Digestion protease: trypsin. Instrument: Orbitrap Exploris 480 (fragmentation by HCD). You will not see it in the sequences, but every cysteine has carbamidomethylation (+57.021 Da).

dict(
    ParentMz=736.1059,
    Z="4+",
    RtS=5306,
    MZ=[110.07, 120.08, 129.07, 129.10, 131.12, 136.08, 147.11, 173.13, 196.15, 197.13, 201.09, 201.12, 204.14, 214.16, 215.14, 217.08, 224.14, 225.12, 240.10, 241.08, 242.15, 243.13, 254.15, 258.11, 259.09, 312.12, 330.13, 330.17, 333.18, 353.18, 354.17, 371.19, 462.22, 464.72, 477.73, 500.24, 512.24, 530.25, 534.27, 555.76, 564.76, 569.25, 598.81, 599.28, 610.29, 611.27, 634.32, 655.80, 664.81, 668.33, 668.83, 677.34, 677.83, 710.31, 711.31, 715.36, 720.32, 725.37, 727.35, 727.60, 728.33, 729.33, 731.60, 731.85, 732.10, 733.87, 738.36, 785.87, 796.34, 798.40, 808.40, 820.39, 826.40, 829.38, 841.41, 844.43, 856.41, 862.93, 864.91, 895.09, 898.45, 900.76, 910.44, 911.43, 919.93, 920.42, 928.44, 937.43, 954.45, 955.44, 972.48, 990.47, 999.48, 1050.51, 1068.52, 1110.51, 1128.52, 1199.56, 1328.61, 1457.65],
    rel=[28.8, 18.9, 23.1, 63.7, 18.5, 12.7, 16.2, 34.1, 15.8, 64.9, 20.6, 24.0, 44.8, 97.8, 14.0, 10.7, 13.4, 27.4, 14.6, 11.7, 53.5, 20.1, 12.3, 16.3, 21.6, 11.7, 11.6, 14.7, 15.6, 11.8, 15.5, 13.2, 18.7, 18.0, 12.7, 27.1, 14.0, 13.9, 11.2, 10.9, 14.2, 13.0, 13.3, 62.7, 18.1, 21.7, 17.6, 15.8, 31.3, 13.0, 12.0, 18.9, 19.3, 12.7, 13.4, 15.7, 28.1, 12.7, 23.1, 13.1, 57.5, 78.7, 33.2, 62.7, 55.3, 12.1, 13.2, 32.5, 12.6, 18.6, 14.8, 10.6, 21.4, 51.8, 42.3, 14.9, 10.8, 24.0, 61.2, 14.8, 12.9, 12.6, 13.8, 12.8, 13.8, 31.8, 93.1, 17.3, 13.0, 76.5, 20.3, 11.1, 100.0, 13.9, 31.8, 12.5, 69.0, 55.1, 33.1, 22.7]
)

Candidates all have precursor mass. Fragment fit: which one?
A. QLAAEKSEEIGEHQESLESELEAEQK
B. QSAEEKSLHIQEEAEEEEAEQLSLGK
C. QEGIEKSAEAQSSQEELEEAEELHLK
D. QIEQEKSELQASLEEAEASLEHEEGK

D fits best. How many b and y ions match? 3 for A, 3 for B, 3 for C and 25 for D.

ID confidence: 0.99
Marked peaks:
110.07,H immonium
129.10,y1-18
147.11,y1
173.13,internal-SL-28
201.09,internal-EA
201.12,internal-SL
204.14,y2
214.16,a2
217.08,internal-SE
224.14,b2-18
225.12,b2-17
240.10,internal-EQ-18
241.08,internal-EE-18
242.15,b2
258.11,internal-EQ
259.09,internal-EE
312.12,internal-EEA-18
330.13,internal-EEA
333.18,y3
353.18,b3-18
354.17,b3-17
371.19,b3
462.22,y4
464.72,y8(2+)
477.73,b8-18(2+)
500.24,y9(2+)
534.27,b9-18(2+)
555.76,y10-18(2+)
564.76,y10(2+)
599.28,y5
610.29,b5-18
611.27,b5-17
634.32,b11-17(2+)
655.80,y12-18(2+)
664.81,y12(2+)
677.34,b12-18(2+)
677.83,b12-17(2+)
710.31,y6-18
720.32,y13-18(2+)
728.33,y6
729.33,y13(2+)
731.60,precursor-18(4+)
731.85,precursor-17(4+)
732.10,precursor-17(4+) iso1
785.87,y14(2+)
798.40,b14-18(2+)
820.39,y15-18(2+)
826.40,b7-17
829.38,y15(2+)
841.41,y7
862.93,b15-18(2+)
864.91,y16(2+)
898.45,b16-18(2+)
900.76,y24(3+)
910.44,y8-18
911.43,y8-17
919.93,y17-18(2+)
920.42,y17-17(2+)
928.44,y8
954.45,b8-18
955.44,b8-17
972.48,b8
999.48,y9
1068.52,b9-17
1110.51,y10-18
1128.52,y10
1199.56,y11
1328.61,y12
1457.65,y13